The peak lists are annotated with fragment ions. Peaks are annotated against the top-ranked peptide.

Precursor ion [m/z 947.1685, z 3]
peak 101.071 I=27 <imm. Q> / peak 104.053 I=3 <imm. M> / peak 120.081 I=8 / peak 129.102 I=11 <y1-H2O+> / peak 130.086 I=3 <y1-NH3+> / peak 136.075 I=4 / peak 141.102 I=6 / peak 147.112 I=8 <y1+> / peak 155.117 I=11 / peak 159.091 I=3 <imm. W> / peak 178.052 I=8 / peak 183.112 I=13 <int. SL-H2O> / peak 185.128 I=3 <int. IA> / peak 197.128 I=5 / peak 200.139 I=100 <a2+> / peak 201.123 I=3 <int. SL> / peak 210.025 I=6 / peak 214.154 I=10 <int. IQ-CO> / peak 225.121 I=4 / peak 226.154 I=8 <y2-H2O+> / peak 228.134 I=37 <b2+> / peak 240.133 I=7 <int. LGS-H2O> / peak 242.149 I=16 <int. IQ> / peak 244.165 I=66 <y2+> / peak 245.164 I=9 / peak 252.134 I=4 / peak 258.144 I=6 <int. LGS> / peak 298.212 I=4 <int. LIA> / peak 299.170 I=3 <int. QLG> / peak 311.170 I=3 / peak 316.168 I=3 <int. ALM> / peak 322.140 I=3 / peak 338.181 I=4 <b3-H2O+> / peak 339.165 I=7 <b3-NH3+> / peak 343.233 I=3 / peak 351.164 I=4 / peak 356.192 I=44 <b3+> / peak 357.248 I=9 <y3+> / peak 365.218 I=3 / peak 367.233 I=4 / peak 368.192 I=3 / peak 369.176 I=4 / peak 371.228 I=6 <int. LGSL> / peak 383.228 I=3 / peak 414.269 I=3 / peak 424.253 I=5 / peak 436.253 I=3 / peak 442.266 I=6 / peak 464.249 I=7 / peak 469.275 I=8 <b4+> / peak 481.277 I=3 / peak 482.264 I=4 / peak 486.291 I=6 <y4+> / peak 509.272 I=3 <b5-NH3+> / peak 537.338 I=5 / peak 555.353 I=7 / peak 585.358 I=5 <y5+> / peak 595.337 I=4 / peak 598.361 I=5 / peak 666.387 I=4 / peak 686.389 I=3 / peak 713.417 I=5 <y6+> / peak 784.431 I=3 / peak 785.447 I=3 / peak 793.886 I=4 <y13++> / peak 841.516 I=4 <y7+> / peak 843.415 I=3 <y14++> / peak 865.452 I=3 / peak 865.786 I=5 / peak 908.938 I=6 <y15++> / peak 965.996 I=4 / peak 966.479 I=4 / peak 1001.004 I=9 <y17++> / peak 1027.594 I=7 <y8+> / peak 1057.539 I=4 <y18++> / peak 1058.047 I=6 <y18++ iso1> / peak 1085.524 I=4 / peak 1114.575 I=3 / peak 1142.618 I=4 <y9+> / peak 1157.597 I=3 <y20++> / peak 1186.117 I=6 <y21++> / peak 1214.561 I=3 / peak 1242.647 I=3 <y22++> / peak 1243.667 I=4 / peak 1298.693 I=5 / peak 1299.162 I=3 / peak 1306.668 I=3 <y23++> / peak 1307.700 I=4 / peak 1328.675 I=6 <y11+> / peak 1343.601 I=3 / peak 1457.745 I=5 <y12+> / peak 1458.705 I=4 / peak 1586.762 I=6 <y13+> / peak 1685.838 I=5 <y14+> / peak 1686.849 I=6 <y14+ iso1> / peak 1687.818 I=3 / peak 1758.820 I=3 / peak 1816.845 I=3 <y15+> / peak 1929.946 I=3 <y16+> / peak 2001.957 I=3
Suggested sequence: NIQLGSLIALMVEEGEDWKQVEIPK
Probability correct: 0.99
Elemental formula: C127H207N31O40S | Bond coverage: 21 of 24 | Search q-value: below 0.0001 | Species: Mus musculus

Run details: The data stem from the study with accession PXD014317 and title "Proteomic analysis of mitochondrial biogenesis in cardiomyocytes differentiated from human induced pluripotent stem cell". Species listed for the study: Homo sapiens and Mus musculus. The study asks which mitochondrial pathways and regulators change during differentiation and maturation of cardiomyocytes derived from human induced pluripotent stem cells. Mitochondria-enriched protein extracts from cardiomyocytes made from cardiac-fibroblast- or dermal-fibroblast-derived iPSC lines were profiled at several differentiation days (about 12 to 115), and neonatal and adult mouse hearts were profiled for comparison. Sample conditions: material: heart; time: adult (90 days); extract: mitochondria-enriched protein extract. Proteolytic enzyme: trypsin. Mass spectrometer: Q Exactive.